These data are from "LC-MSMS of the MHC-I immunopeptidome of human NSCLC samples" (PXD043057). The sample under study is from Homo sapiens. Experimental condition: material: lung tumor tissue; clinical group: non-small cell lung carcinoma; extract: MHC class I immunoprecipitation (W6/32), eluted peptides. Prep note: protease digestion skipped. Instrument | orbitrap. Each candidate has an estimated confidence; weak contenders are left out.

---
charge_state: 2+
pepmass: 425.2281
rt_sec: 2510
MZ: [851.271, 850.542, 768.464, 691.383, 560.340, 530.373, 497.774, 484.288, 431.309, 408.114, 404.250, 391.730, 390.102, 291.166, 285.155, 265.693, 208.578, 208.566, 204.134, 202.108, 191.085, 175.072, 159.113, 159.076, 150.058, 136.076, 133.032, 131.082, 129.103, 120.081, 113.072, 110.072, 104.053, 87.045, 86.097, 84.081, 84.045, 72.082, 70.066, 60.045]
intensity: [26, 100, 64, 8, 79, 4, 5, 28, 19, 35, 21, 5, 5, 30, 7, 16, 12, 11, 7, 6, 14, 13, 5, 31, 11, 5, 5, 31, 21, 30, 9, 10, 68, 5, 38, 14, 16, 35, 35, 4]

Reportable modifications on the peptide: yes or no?
Modifications to report: none.

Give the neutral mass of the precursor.
It comes to 848.442 Da, via (m/z − 1.00728) × 2.

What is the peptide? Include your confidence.
ASMGVLSGK (confidence 99%)

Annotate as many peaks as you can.
y2 +GK = 204.134, y3 +S = 291.166, y4 +L = 404.250, y6 +GV = 560.340, y7 +M = 691.383, b2 +AS = 159.076, y1-H2O = 129.103, a2 = 131.082, imm. S = 60.045, imm. V = 72.082, imm. K-NH3 = 84.081, imm. L/I = 86.097, imm. M = 104.053